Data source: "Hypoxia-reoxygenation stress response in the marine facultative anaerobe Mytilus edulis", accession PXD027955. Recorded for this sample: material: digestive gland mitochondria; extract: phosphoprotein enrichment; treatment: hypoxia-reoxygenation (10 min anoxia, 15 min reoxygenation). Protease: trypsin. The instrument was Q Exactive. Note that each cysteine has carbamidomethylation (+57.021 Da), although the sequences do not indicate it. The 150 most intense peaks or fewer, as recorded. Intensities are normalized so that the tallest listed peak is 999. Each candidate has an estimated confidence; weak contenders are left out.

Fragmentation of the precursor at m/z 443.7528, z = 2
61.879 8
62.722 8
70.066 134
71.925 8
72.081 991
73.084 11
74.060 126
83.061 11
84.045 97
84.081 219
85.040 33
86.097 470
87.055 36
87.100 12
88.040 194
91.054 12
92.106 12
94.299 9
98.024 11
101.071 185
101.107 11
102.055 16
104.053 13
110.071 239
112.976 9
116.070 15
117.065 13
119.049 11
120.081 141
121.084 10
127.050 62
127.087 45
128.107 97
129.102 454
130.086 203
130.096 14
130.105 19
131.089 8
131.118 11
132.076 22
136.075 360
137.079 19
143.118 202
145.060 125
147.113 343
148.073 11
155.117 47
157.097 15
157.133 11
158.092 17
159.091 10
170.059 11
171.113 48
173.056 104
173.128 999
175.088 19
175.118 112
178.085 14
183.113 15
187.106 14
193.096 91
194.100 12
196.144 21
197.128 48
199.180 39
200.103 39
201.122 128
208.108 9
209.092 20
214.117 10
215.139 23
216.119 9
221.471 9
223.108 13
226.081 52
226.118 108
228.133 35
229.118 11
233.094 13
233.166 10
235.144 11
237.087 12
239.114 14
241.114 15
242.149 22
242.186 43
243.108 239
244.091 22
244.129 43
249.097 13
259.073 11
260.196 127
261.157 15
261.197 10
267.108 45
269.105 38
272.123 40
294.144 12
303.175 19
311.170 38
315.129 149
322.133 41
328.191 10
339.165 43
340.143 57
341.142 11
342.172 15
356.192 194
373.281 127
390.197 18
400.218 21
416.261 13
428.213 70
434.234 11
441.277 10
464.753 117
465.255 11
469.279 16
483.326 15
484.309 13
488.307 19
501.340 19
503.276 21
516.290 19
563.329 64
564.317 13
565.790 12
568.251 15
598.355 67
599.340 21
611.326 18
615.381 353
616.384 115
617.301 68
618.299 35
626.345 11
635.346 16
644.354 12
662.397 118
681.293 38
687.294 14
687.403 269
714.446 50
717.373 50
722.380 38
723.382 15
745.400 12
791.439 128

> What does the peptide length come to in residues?
Residues: 8.

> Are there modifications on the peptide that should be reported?
Negative.

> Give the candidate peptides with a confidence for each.
1. DGVNQLLK (0.99)

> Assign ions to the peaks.
y1 147.113; y2 260.196; y3 373.281; y4 501.340; y5 615.381; y6 714.446; b2 173.056; b3 272.123; y1-H2O 129.102; y1-NH3 130.086; y2-H2O 242.186; y4-H2O 483.326; y4-NH3 484.309; y5-NH3 598.355; b7-H2O 722.380; a1 88.040; a2 145.060; a3 244.129; int. NQL 356.192; int. NQLL 469.279; immonium V 72.081; immonium Q-NH3 84.045; immonium K-NH3 84.081; immonium L/I 86.097; immonium N 87.055; immonium Q 101.071; immonium K 101.107; immonium V iso1 73.084; immonium L/I iso1 87.100; y1-H2O iso1 130.105; y1-NH3 iso1 131.089; y2 iso1 261.197; y5 iso1 616.384; b7-H2O iso1 723.382

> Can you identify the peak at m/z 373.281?
Identity of m/z 373.281: y3 - the last 3 residues (LLK), charge 1+.

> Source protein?
GIF (MEDL_28528, A0A8S3S0R7), residues 52 to 59.

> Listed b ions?
b2 and b3.

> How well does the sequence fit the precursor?
The calculated m/z is 443.7533, so the error is -1.1 ppm.